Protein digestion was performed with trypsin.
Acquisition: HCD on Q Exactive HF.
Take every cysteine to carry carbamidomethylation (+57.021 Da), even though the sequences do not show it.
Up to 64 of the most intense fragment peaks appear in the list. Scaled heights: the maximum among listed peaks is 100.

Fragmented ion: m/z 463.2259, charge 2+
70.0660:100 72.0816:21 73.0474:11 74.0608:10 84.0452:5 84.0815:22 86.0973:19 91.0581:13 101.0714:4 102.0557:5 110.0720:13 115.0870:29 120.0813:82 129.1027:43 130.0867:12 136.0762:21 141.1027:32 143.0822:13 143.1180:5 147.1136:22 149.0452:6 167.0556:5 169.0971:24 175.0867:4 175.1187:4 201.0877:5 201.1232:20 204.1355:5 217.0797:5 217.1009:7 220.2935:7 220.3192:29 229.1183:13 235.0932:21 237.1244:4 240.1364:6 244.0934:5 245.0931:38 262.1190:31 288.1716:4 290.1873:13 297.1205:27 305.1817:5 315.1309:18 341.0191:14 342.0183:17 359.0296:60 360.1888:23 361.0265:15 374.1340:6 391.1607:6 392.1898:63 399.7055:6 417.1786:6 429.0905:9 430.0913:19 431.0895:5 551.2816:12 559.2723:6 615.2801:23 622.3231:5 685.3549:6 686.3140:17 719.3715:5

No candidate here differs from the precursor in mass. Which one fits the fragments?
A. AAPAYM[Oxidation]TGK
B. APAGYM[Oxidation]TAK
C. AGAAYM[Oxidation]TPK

Answer: A

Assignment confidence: 0.99
Annotated peaks: 70.0660: imm(P) | 392.1898: y7(2+) | 129.1027: y1-H2O | 115.0870: a2 | 360.1888: y7-CH4SO(2+) | 615.2801: y5 | 147.1136: y1 | 84.0815: imm(K-NH3) | 136.0762: imm(Y) | 686.3140: y6 | 143.0822: b2 | 130.0867: y1-NH3 | 551.2816: y5-CH4SO | 74.0608: imm(T) | 240.1364: b3 | 719.3715: y7-CH4SO | 305.1817: y3 | 622.3231: y6-CH4SO | 204.1355: y2